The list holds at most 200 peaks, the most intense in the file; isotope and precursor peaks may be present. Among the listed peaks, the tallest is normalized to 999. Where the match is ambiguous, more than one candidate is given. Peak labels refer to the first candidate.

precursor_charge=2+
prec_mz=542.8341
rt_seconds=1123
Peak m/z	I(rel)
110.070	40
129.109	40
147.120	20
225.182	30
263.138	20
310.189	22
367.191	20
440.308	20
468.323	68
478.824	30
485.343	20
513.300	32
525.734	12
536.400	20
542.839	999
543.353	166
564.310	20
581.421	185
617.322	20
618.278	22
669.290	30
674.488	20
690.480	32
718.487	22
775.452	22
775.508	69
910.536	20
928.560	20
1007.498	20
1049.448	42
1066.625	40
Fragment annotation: y3 (367.191) | y8 (928.560) | b4 (468.323) | b5 (581.421) | b7 (775.508) | H immonium (110.070)
Interpretation: RIVVLHGYK - 0.95
PTMs: none | Chemical formula: C51H85N15O11 | Calculated mass: 1083.6553 Da | Intensity explained: 19% | Bond coverage: 5 of 8 | Source protein: Cytochrome P450 2E1 (Cyp2e1, Q05421) | Protein positions: 76-84 | Protein's organism: Mus musculus | Neutral mass: 1083.654 Da | Stretches of unproven order: I2-V4, Y8-K9

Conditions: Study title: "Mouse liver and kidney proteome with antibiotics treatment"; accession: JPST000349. The sample is from Mus musculus. The digestion used trypsin. The instrument was TripleTOF 5600.